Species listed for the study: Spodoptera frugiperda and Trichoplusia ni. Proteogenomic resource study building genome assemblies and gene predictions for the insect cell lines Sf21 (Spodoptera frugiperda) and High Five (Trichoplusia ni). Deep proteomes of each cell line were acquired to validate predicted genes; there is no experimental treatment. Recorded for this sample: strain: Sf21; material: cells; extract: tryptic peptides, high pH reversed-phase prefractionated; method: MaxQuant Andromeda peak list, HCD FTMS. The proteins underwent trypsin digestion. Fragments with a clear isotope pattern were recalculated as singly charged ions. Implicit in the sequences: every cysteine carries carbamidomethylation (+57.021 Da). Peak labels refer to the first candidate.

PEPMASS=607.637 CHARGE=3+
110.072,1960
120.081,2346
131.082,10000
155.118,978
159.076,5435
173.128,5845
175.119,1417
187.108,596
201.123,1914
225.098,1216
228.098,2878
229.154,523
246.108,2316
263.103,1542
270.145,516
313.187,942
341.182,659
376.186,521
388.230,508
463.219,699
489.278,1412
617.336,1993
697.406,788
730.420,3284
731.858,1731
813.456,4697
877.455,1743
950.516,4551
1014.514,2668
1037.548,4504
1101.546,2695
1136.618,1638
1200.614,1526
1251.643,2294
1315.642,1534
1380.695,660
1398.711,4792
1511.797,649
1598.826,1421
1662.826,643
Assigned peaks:
m/z 175.12: y1+
m/z 388.23: y3+
m/z 489.28: y4+
m/z 617.34: y5+
m/z 730.42: y6+
m/z 877.46: y7+
m/z 1014.51: y8+
m/z 1101.55: y9+
m/z 1200.61: y10+
m/z 1315.64: y11+
m/z 731.86: y12++
m/z 1662.83: y14+
m/z 159.08: b2+
m/z 246.11: b3+
m/z 813.46: y7-CH4SO+
m/z 950.52: y8-CH4SO+
m/z 1037.55: y9-CH4SO+
m/z 1136.62: y10-CH4SO+
m/z 1251.64: y11-CH4SO+
m/z 1398.71: y12-CH4SO+
m/z 1511.80: y13-CH4SO+
m/z 1598.83: y14-CH4SO+
m/z 228.10: b3-H2O+
m/z 341.18: b4-H2O+
m/z 131.08: a2+
m/z 173.13: internal-SI-CO
m/z 187.11: internal-VS
m/z 201.12: internal-SI
m/z 225.10: internal-SH
m/z 263.10: internal-FD
m/z 376.19: internal-IFD
m/z 463.22: internal-SIFD
m/z 110.07: immonium H
m/z 120.08: immonium F
Assignment: SASIFDVSHM[Oxidation]LQTNVR
Probability: 99%
PTMs: oxidation on M10
Theoretical neutral mass: 1819.8887 Da
Intensity explained: 95%
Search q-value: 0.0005
Observed mass: 1819.889 Da